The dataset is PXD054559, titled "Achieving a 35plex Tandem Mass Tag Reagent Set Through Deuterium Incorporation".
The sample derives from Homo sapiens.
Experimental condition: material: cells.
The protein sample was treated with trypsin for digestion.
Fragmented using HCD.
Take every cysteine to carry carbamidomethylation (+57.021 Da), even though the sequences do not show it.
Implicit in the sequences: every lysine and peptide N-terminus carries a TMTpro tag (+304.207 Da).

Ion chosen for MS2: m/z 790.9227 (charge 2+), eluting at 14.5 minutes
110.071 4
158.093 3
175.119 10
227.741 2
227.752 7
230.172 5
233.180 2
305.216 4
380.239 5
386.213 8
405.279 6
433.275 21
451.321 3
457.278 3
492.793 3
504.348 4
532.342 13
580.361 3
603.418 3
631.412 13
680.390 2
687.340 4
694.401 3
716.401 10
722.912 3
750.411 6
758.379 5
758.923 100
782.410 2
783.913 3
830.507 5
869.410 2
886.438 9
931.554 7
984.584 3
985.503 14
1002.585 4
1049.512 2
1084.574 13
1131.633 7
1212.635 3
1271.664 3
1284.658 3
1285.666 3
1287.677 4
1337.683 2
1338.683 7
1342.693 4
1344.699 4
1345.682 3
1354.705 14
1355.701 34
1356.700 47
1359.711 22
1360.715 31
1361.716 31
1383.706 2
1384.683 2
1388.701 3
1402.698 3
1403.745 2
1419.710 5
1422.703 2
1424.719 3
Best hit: QVVQATAEQM(+15.99)R (prob. 0.99)
Mods: oxidation on M10
Theoretical neutral mass: 1579.8313 Da
Precursor error: -0.3 ppm
From protein: Ubiquitin-associated protein 2 (UBAP2, Q5T6F2)
Location: 30-40
Protein's organism: Homo sapiens
Measured neutral mass: 1579.831 Da
Order not fixed by the main ion series: Q4-A5, Q9-M10
Peak annotations: y1-NH3+ at 158.09; y1+ at 175.12; whole tag at 305.22; y3-CH4SO+ at 386.21; a1+ at 405.28; b1+ at 433.28; a2+ at 504.35; b2+ at 532.34; a3+ at 603.42; b3+ at 631.41; y6-CH4SO+ at 687.34; y7-CH4SO+ at 758.38; prec-CH4SO++ at 758.92; prec-NH3++ at 782.41; b5+ at 830.51; y8-CH4SO+ at 886.44; b6+ at 931.55; b7-H2O+ at 984.58; y9-CH4SO+ at 985.50; b7+ at 1002.59; y9+ at 1049.51; y10-CH4SO+ at 1084.57; b8+ at 1131.63